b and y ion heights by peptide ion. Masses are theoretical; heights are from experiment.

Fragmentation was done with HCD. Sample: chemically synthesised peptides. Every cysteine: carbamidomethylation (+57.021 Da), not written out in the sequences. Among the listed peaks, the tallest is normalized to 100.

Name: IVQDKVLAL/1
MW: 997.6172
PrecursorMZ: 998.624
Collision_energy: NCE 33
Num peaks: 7
213.160 29 b2
341.218 31 b3
456.245 33 b4
584.340 42 b5
683.409 100 b6
796.493 32 b7
867.530 16 b8

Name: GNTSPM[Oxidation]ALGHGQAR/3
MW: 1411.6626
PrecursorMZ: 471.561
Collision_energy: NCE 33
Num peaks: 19
172.072 26 b2
175.119 16 y1
246.156 5 y2
273.119 9 b3
284.651 10 y5++
313.162 12 y6++
369.704 5 y7++
374.215 4 y3
405.222 8 y8++
431.236 24 y4
478.740 17 y9++
527.267 100 y10++
568.295 15 y5
570.783 25 y11++
621.306 6 y12++
625.316 51 y6
738.401 22 y7
809.438 35 y8
956.473 4 y9

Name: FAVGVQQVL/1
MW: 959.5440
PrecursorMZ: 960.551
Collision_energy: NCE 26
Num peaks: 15
132.102 2 y1
219.113 5 b2
231.170 7 y2
318.181 7 b3
359.229 10 y3
375.203 35 b4
474.271 39 b5
487.287 36 y4
586.356 3 y5
602.330 49 b6
643.377 7 y6
730.388 97 b7
742.446 27 y7
813.483 2 y8
829.457 100 b8

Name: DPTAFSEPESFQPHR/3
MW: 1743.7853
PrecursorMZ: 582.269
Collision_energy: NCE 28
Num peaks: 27
175.119 13 y1
205.119 6 y3++
213.087 15 b2
312.178 4 y2
314.135 25 b3
342.682 3 y5++
385.172 13 b4
386.198 5 y6++
409.231 75 y3
499.246 100 y8++
532.240 14 b5
537.289 21 y4
563.767 8 y9++
607.283 16 y10++
619.272 5 b6
680.818 39 y11++
684.358 17 y5
716.336 17 y12++
748.315 16 b7
766.860 10 y13++
771.390 36 y6
900.432 13 y7
974.410 3 b9
997.485 66 y8
1061.442 3 b10
1126.528 5 y9
1213.560 6 y10

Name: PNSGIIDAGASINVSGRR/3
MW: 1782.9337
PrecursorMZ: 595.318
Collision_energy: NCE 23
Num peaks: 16
175.119 1 y1
212.103 32 b2
299.135 12 b3
356.156 5 b4
469.241 10 b5
508.783 5 y10++
544.302 21 y11++
582.325 3 b6
601.815 25 y12++
658.357 62 y13++
697.352 3 b7
714.900 11 y14++
743.410 31 y15++
786.926 100 y16++
805.418 1 b17++
843.948 56 y17++

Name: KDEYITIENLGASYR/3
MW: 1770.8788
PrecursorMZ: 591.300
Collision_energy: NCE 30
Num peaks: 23
175.119 4 y1
244.129 3 b2
333.682 1 y6++
338.182 3 y2
373.172 2 b3
375.687 3 b6++
425.214 11 y3
496.251 15 y4
496.750 1 b8++
511.767 1 y9++
536.235 7 b4
553.273 100 y5
553.772 1 b9++
610.314 3 b10++
649.319 13 b5
666.357 13 y6
750.367 19 b6
780.400 20 y7
863.451 15 b7
909.442 12 y8
992.494 9 b8
1022.527 2 y9
1106.536 14 b9

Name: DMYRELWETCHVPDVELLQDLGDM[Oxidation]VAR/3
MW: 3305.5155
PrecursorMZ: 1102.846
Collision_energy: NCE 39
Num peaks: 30
175.119 34 y1
246.156 8 y2
247.075 8 b2
345.224 12 y3
410.138 4 b3
492.260 19 y4
497.726 6 b7++
562.247 14 b8++
566.239 12 b4
612.771 10 b9++
664.308 12 y6
695.282 15 b5
761.316 32 b11++
777.392 24 y7
808.366 55 b6
810.850 14 b12++
892.419 15 y8
916.890 6 b14++
994.445 47 b7
1020.478 9 y9
1030.946 8 b16++
1123.488 63 b8
1133.562 11 y10
1224.535 52 b9
1246.646 6 y11
1375.689 6 y12
1384.566 100 b10
1521.625 18 b11
1620.693 14 b12
1686.837 16 y15

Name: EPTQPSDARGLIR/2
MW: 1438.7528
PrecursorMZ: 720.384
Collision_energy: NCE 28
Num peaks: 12
175.119 12 y1
343.227 5 y6++
456.209 2 b4
458.309 1 y4
492.783 4 y9++
556.812 4 y10++
607.336 9 y11++
655.862 100 y12++
685.447 18 y6
755.321 8 b7
984.559 4 y9
1265.648 4 b12

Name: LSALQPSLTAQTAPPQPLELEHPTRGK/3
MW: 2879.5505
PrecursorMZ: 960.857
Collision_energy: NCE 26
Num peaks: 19
147.113 2 y1
201.123 6 b2
272.160 15 b3
385.245 22 b4
513.303 17 b5
558.336 15 y5
638.854 6 y11++
695.395 9 y6
799.936 57 y14++
835.455 6 y15++
937.521 5 y8
985.526 10 y18++
1036.050 6 y19++
1184.635 100 y22++
1248.664 8 y23++
1276.701 12 y11
1404.759 4 y12
1501.812 7 y13
1598.865 24 y14

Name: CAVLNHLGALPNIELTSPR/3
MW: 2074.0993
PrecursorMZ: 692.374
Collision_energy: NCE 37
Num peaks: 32
175.119 15 y1
232.075 45 b2
272.172 23 y2
331.143 32 b3
348.168 13 b6++
359.204 20 y3
404.710 3 b7++
433.221 18 b8++
444.228 4 b4
460.251 54 y4
465.256 2 y8++
468.740 14 b9++
513.783 10 y9++
558.270 6 b5
573.336 89 y5
573.808 2 b11++
634.354 4 y12++
695.329 29 b6
702.378 100 y6
759.425 3 y14++
808.413 20 b7
815.462 44 y7
865.435 22 b8
929.505 42 y8
936.472 51 b9
1026.558 74 y9
1049.556 30 b10
1139.642 5 y10
1210.679 2 y11
1260.652 5 b12
1267.700 18 y12
1380.785 7 y13

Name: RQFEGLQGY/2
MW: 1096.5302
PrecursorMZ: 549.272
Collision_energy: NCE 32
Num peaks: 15
182.081 88 y1
239.103 69 y2
281.143 3 b4++
285.167 4 b2
309.653 5 b5++
366.195 3 b6++
367.161 6 y3
430.225 1 b7++
432.235 8 b3
458.735 10 b8++
561.278 25 b4
618.299 100 b5
731.383 100 b6
859.442 93 b7
916.464 35 b8

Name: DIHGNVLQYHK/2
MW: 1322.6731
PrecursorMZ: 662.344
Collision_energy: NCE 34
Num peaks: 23
147.113 27 y1
229.118 5 b2
284.172 56 y2
366.177 62 b3
375.201 2 b7++
423.199 11 b4
439.230 1 b8++
447.235 25 y3
479.759 1 y8++
537.242 18 b5
548.288 100 y9++
575.294 14 y4
589.291 3 b10++
604.830 7 y10++
636.310 23 b6
688.378 14 y5
749.394 12 b7
787.446 5 y6
877.453 15 b8
901.489 10 y7
958.510 46 y8
1040.516 9 b9
1095.569 7 y9

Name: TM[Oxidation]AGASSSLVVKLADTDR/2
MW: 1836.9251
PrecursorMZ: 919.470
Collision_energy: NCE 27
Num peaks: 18
175.119 57 y1
249.090 34 b2
320.127 26 b3
391.194 79 y3
577.258 82 y5
690.342 56 y6
795.428 100 y16++
818.437 86 y7
917.505 77 y8
1016.573 92 y9
1129.658 28 y10
1216.690 57 y11
1261.682 25 b13
1303.722 48 y12
1390.754 77 y13
1447.746 46 b15
1518.812 30 y15
1589.849 68 y16